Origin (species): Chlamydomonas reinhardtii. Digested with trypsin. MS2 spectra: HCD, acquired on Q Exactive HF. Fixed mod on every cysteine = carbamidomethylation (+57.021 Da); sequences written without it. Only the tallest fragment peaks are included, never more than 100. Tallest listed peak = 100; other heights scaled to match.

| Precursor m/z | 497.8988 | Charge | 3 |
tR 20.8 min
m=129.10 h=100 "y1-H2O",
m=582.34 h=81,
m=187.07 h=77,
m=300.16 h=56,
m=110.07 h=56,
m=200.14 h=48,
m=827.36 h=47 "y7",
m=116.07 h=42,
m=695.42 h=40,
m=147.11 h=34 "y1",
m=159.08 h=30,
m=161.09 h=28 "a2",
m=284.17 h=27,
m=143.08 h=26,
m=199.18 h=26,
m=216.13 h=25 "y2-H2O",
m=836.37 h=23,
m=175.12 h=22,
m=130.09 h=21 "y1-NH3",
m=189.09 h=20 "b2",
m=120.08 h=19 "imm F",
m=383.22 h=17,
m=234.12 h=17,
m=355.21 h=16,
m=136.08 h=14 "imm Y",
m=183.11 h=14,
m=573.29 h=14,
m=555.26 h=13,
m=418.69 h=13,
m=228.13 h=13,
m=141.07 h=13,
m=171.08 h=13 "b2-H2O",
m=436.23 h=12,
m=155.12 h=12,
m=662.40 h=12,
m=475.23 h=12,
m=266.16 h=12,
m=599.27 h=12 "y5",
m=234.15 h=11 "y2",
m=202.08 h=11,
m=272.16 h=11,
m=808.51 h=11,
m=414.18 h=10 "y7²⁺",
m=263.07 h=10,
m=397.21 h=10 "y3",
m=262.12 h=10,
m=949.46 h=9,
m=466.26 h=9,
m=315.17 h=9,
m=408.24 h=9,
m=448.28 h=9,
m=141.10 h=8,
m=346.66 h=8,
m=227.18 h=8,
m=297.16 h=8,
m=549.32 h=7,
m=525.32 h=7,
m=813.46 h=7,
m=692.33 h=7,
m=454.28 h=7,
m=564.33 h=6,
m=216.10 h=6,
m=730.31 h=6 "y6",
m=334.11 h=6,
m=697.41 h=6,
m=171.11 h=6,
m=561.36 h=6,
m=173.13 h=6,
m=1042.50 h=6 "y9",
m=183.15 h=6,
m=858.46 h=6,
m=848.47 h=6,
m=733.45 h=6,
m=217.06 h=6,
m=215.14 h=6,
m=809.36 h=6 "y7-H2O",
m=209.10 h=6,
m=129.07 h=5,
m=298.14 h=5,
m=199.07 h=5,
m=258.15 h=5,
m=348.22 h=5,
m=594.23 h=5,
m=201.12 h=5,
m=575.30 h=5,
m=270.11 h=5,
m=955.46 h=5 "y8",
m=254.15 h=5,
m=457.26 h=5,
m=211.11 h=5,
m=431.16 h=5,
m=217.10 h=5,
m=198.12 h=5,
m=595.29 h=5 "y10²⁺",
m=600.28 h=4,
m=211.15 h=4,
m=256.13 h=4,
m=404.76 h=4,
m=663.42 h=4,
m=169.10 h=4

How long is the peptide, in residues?
Its length is 13 residues.

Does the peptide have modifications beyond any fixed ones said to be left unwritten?
No modifications to list.

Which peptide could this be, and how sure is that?
STNFSKPMSDYSK, probability 99%
Further peaks fit a co-eluting peptide: NLNSLIGSHGDHAR [z=3] - y1 175.12, b2 228.13, y3 383.22, y5 555.26, y6 692.33, y8 836.37, y9 949.46